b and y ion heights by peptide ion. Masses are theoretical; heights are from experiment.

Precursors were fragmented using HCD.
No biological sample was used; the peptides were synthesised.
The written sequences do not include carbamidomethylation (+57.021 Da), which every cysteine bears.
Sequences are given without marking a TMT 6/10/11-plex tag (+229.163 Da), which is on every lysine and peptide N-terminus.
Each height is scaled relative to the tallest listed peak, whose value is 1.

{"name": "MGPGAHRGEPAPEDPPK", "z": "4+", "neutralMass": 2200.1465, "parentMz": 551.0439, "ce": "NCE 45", "MZ": [237.168, 285.694, 361.211, 374.861, 376.276, 390.705, 407.212, 418.232, 468.755, 473.328, 497.266, 561.787, 570.381, 572.306, 610.314, 633.332, 643.344, 645.832, 780.402, 816.393], "rel_int": [0.16, 0.25, 0.09, 0.05, 0.56, 0.02, 0.06, 0.08, 0.04, 1.00, 0.03, 0.26, 0.27, 0.04, 0.15, 0.03, 0.09, 0.21, 0.07, 0.05], "ann": ["y2(2+)", "y3(2+)", "b1", "b9(3+)", "y1", "b6(2+)", "b10(3+)", "b2", "b7(2+)", "y2", "b8(2+)", "b9(2+)", "y3", "b4", "b10(2+)", "y10(2+)", "b5", "b11(2+)", "b6", "b14(2+)"]}

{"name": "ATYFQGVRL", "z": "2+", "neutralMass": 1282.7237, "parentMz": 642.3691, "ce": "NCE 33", "MZ": [132.102, 288.203, 301.207, 387.271, 402.255, 444.293, 565.318, 576.822, 712.387, 719.420, 840.445, 882.483, 897.467, 983.531, 996.535], "rel_int": [0.04, 0.12, 0.68, 0.04, 0.35, 0.16, 0.52, 1.00, 0.44, 0.16, 0.35, 0.19, 0.45, 0.43, 0.25], "ann": ["y1", "y2", "b1", "y3", "b2", "y4", "b3", "b8(2+)", "b4", "y6", "b5", "y7", "b6", "y8", "b7"]}

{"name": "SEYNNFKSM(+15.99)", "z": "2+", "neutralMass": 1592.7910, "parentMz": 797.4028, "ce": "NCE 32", "MZ": [166.053, 253.085, 317.202, 446.245, 609.308, 610.343, 671.364, 714.880, 723.351, 757.412, 837.394, 871.455, 984.462, 985.497, 1148.561, 1277.603], "rel_int": [0.01, 0.02, 0.27, 0.52, 0.24, 0.10, 1.00, 0.73, 0.33, 0.36, 0.37, 0.05, 0.37, 0.15, 0.07, 0.05], "ann": ["y1", "y2", "b1", "b2", "b3", "y3", "b7(2+)", "b8(2+)", "b4", "y4", "b5", "y5", "b6", "y6", "y7", "y8"]}